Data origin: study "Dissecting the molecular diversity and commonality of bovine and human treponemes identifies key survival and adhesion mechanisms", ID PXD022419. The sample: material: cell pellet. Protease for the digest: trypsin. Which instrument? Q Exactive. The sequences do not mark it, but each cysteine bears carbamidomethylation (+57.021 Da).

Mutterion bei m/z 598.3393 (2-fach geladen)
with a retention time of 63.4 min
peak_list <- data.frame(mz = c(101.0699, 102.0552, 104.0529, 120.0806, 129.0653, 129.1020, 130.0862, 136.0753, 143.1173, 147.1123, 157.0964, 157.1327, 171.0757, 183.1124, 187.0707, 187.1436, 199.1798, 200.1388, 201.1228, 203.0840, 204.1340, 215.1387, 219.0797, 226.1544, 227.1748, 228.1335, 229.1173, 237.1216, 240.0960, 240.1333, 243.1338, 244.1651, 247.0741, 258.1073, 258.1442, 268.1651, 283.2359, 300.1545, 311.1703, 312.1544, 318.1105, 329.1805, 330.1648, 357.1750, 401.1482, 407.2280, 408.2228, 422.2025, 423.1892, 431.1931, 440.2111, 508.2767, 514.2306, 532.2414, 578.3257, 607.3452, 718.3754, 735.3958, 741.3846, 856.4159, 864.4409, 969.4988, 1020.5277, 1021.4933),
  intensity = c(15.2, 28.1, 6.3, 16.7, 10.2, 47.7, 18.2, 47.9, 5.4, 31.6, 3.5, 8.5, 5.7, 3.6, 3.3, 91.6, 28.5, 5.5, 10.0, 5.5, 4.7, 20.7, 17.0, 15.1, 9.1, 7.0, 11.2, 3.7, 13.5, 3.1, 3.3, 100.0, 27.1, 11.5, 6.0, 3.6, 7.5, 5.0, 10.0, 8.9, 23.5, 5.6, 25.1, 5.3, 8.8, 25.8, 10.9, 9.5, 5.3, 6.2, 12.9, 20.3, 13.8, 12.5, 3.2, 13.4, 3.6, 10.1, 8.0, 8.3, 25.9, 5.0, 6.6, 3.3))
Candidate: IIIDYGIGFGK (prob. 99%)
Modified residues: none; Share of listed intensity explained: 26%; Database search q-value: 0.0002; Protein: dihydropteroate synthase (HMPREF9195_01824, A0AA87NPN5); Location: 233-243
Fragment ions:
  136.0753 Y immonium
  129.1020 y1-H2O
  147.1123 y1
  199.1798 a2
  130.0862 y1-NH3
  120.0806 F immonium
  408.2228 y4
  227.1748 b2
  856.4159 y8
  741.3846 y7
  228.1335 int GIG
  969.4988 y9
  204.1340 y2
  578.3257 y6
Probable second peptide in the scan: TIDMALEGVEQVTYPK (3+), giving b2 215.1387, y2 244.1651, b3 330.1648, y3 407.2280, y4 508.2767, b5 532.2414, y5 607.3452, y6 735.3958, y7 864.4409, y9 1020.5277